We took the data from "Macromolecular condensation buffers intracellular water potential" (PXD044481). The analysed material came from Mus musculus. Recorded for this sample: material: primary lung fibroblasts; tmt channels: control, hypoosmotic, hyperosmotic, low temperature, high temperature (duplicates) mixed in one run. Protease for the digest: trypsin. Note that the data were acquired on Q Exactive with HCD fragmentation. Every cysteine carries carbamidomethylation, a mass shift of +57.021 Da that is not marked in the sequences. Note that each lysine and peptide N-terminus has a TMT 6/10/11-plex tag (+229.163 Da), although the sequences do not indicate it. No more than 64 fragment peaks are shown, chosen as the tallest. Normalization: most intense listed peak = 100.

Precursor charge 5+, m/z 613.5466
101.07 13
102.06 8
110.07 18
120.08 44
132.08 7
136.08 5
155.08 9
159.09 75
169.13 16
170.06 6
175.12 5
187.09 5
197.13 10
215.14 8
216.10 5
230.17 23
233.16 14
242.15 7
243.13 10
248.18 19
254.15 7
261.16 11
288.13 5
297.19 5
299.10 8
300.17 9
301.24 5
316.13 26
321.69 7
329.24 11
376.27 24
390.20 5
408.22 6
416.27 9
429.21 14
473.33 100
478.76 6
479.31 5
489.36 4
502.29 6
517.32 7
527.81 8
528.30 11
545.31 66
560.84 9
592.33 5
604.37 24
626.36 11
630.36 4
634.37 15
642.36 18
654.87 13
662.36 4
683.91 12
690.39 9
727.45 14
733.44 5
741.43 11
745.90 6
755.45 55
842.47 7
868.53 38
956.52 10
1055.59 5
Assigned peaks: 376.27 y1, 473.33 y2, 604.37 y3, 741.43 y4, 842.47 y5, 956.52 y6, 478.76 y6^2, 1055.59 y7, 528.30 y7^2, 626.36 y9^2, 654.87 y10^2, 690.39 y11^2, 329.24 b1, 416.27 b2, 545.31 b3, 642.36 b4, 755.45 b5, 868.53 b6, 745.90 y12-NH3^2, 301.24 a1, 517.32 a3, 727.45 a5, 155.08 GP internal, 169.13 PV-CO internal, 197.13 PV internal, 215.14 EL-CO internal, 233.16 LF-CO internal, 242.15 LQ internal, 243.13 EL internal, 254.15 GPV internal, 261.16 LF internal, 288.13 WE-CO internal, 300.17 LW internal, 316.13 WE internal, 390.20 ELF internal, 429.21 LWE internal, 101.07 immonium Q, 102.06 immonium E, 110.07 immonium H, 120.08 immonium F, 159.09 immonium W, 230.17 intact tag
Sequence: VSEPLLWELFLQAGPVVNTHMPK
Confidence in the match: 0.99
Modifications: only the fixed ones
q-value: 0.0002
From protein: Splicing factor 3B subunit 4 (Sf3b4, Q8QZY9)
Species: Mus musculus